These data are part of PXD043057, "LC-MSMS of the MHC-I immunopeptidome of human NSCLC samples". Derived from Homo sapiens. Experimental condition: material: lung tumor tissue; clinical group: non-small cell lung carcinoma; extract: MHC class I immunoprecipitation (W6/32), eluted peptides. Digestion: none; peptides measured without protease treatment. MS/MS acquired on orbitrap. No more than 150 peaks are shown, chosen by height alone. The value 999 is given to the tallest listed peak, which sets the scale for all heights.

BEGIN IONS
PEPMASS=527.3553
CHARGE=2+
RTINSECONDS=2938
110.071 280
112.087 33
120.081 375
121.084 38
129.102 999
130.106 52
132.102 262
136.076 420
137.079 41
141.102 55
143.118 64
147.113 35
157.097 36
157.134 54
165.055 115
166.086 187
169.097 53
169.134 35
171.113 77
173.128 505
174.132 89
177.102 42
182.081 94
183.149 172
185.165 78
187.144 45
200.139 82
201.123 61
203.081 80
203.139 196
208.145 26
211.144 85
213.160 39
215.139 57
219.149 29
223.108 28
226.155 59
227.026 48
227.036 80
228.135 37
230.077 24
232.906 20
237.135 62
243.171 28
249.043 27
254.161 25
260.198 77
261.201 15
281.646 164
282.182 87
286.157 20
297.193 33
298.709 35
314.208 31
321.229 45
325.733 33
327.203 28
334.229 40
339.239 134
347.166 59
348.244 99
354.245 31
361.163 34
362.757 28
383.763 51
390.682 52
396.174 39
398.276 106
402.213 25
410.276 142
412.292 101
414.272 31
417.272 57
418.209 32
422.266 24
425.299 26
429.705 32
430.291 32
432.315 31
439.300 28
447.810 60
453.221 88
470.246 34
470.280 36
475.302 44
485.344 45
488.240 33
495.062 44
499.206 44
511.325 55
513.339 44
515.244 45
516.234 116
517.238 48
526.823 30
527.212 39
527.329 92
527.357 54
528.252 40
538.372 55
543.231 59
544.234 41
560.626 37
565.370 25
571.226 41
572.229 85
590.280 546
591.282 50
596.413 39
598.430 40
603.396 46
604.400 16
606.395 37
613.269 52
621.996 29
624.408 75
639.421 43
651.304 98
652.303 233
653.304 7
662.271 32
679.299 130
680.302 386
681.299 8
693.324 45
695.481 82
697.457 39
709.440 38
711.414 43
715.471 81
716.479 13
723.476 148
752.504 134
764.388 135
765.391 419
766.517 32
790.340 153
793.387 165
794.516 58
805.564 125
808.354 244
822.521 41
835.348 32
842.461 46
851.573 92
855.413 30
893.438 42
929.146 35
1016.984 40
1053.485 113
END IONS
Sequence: KPIAKTLVAL, probability 0.90
Elemental formula: C50H92N12O12; Calculated monoisotopic mass: 1052.6958 Da; Precursor mass error: +0.3 ppm; Bonds covered: 8 of 9; Protein match: Zinc finger protein 318 (ZNF318, Q5VUA4); Residues: 1644-1653; Protein's organism: Homo sapiens; Measured neutral mass: 1052.696 Da
Labelled peaks: 132.10 is y1+, 203.14 is y2+, 208.15 is b2-H2O+, 226.16 is b2+, 314.21 is y6-NH3++, 321.23 is b3-H2O+, 339.24 is b3+, 410.28 is b4+, 527.36 is parent++, 538.37 is b5+, 639.42 is b6+, 697.46 is y7-H2O+, 715.47 is y7+, 716.48 is y7+ isotope, 752.50 is b7+, 851.57 is b8+